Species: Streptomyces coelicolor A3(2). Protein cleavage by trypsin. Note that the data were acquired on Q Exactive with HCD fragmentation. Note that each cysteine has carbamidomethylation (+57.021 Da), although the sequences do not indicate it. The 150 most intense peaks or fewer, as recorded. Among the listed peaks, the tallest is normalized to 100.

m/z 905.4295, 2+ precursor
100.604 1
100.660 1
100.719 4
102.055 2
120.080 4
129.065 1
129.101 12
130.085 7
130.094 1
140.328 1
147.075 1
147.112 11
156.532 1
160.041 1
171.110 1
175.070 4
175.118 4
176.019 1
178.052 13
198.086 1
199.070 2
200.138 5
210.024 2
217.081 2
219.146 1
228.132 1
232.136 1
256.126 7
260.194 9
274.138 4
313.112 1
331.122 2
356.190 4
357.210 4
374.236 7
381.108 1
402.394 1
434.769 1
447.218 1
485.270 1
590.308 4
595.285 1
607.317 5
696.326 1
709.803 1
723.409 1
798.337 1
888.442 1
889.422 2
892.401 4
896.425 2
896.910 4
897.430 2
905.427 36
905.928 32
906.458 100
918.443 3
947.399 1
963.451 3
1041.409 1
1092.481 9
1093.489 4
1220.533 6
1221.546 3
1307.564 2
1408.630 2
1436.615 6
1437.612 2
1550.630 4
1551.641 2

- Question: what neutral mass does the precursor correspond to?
  The m/z less the proton mass (1.00728), all multiplied by 2, is 1808.844 Da.

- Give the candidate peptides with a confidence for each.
  SSVFAERDAEQSENLK (almost certain)

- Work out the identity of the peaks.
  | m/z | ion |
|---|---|
| 102.055 | imm. E |
| 120.080 | imm. F |
| 129.101 | y1-H2O |
| 130.085 | y1-NH3 |
| 147.075 | a2 |
| 147.112 | y1 |
| 175.070 | b2 |
| 199.070 | SE-H2O internal |
| 200.138 | NL-CO internal |
| 217.081 | SE internal |
| 228.132 | NL internal |
| 256.126 | b3-H2O |
| 260.194 | y2 |
| 274.138 | b3 |
| 313.112 | SEN-H2O internal |
| 331.122 | SEN internal |
| 357.210 | y3-NH3 |
| 374.236 | y3 |
| 447.218 | VFAE internal |
| 485.270 | y4-H2O |
| 590.308 | y5 |
| 595.285 | y10++ |
| 709.803 | b13-H2O++ |
| 892.401 | b8 |
| 896.425 | p-H2O++ |
| 896.910 | p-NH3++ |
| 905.427 | p++ |
| 905.928 | p++ isotope |
| 918.443 | y8 |
| 963.451 | b9 |
| 1092.481 | b10 |
| 1093.489 | b10 isotope |
| 1220.533 | b11 |
| 1221.546 | b11 isotope |
| 1307.564 | b12 |
| 1436.615 | b13 |
| 1437.612 | b13 isotope |

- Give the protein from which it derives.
  DUF349 domain-containing protein (SCO1511, Q8CK26), residues 262 to 277.

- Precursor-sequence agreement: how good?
  -5.3 ppm, based on a calculated m/z of 905.4343.

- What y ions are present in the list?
  y1, y2, y3, y5, y8 and y10.